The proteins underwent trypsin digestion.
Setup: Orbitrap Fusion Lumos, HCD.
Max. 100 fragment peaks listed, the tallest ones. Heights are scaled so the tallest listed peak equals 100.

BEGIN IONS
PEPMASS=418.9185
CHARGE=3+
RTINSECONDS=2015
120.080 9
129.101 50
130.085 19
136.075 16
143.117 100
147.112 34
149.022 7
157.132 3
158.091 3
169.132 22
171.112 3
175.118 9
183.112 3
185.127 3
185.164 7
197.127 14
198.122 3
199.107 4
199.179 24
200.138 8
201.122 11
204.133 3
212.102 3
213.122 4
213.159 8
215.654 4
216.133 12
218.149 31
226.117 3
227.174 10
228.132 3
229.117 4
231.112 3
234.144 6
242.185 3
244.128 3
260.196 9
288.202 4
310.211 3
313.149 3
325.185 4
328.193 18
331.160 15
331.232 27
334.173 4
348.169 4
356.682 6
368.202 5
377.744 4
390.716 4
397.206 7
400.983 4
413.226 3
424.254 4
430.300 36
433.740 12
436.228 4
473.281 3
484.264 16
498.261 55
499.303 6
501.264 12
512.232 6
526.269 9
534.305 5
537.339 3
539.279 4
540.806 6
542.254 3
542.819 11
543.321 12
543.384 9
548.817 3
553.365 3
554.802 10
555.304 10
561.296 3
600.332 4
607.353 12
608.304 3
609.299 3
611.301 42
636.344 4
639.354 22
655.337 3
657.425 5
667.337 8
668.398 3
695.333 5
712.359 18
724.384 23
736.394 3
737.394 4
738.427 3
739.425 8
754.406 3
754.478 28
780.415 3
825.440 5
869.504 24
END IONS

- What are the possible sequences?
  [Carbamidomethyl]-LSKDPNIVIAK (confidence 85%)

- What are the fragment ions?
  147.112: y1 | 218.149: y2 | 331.232: y3 | 430.300: y4 | 215.654: y4²⁺ | 543.384: y5 | 657.425: y6 | 754.478: y7 | 377.744: y7²⁺ | 869.504: y8 | 499.303: y9²⁺ | 542.819: y10²⁺ | 171.112: b1 | 501.264: b4 | 712.359: b6 | 356.682: b6²⁺ | 825.440: b7 | 413.226: b7²⁺ | 129.101: y1-H2O | 130.085: y1-NH3 | 200.138: y2-H2O | 201.122: y2-NH3 | 534.305: y10-NH3²⁺ | 695.333: b6-NH3 | 348.169: b6-NH3²⁺ | 143.117: a1 | 313.149: int(SKD-H2O) | 325.185: int(PNI) | 331.160: int(SKD) | 424.254: int(PNIV) | 537.339: int(PNIVI) | 543.321: y10²⁺ 13C

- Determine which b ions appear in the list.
  b1, b4, b6 and b7.